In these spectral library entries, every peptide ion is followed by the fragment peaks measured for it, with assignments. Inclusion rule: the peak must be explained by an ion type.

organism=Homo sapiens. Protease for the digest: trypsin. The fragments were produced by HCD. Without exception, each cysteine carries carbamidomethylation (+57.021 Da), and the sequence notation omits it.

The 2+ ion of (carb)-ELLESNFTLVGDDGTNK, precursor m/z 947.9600
286.140		999 b2+
706.301		806 y7+
173.056		482 b1+
399.224		294 b3+
528.267		281 b4+
876.409		247 b7+
805.367		238 y8+
1367.632		224 y13+
1019.494		219 y10+
534.252		198 y5+
419.225		119 y4+
918.455		96 y9+
120.081		96 F immonium
243.134		93 int LE
102.055		89 E immonium
199.179		84 int LL-CO
371.230		80 a3+
1496.687		73 y14+
689.280		72 y7-NH3+
227.175		62 int LL
129.103		60 y1-H2O+
Assignment confidence: 0.99

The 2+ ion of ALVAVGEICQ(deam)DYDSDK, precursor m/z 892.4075
355.235		999 b4+
1330.518		990 y11+
1031.365		711 y8+
284.198		692 b3+
454.302		380 b5+
185.129		287 b2+
157.134		247 a2+
1144.451		242 y9+
1429.583		205 y12+
640.366		205 b7+
742.294		199 y6+
464.200		184 y4+
327.239		176 a4+
1273.496		99 y10+
171.113		98 int VA
349.172		98 y3+
426.308		76 a5+
143.118		73 int VA-CO
627.264		67 y5+
147.113		56 y1+
129.102		40 y1-H2O+
Assignment confidence: 0.99

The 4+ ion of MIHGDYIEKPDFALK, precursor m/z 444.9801
129.102		999 y1-H2O+
136.076		495 Y immonium
690.384		409 y6+
120.081		279 F immonium
147.113		273 y1+
130.086		271 y1-NH3+
110.072		218 H immonium
431.193		190 int PDFA
593.330		180 y5+
310.115		163 int HGD
104.053		163 M immonium
360.155		153 int PDF
478.302		110 y4+
260.197		106 y2+
554.239		92 b5+
717.303		88 b6+
382.190		70 b3+
473.177		69 int HGDY
544.275		65 int PDFAL
217.137		58 a2+
689.309		54 a6+
331.235		52 y3+
423.198		49 int IHGD
818.480		48 y7+
102.055		46 E immonium
Assignment confidence: 0.99